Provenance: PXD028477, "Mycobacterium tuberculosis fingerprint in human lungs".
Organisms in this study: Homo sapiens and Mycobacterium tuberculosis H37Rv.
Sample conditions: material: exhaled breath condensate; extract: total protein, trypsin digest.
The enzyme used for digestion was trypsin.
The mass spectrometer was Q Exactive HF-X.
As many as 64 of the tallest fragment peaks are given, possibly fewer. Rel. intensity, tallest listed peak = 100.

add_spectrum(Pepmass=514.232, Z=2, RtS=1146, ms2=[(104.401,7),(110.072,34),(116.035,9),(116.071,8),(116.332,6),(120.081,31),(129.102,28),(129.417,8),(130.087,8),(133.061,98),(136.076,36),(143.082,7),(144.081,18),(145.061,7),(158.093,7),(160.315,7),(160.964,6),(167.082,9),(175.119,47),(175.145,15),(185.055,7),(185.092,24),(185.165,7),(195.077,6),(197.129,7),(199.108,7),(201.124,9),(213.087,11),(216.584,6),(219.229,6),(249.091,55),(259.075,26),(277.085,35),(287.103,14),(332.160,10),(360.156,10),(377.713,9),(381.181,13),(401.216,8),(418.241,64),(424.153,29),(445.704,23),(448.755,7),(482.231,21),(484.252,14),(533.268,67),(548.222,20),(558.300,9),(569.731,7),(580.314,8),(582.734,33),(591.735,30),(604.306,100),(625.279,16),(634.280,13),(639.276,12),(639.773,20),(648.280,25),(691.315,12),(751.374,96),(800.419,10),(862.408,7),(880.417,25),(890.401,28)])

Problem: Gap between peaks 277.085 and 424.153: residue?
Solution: Between the peaks lies a gap of 147.068, matching phenylalanine (F), for which the residue mass is 147.068.

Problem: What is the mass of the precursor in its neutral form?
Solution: Neutral mass = 2 × (m/z − 1.00728) = 1026.449 Da.

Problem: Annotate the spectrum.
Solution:
y1: 175.119
y4: 418.241
y5: 533.268
y6: 604.306
y7: 751.374
y8: 880.417
b2: 277.085
b3: 424.153
y1-17: 158.093
y4-17: 401.216
y8-18: 862.408
b2-64: 213.087
b2-18: 259.075
b3-64: 360.156
a2: 249.091
prec-64^2: 482.231
internal-GS: 145.061
imm F: 120.081

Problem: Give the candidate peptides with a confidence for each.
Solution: M(ox)EFADGSVR
Confidence: very high, 99%
Other candidates: n/a

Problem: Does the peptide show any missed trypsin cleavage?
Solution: None present.

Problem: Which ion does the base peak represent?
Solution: Peak at m/z 604.306, assigned y6: the last 6 residues (ADGSVR), charge 1+.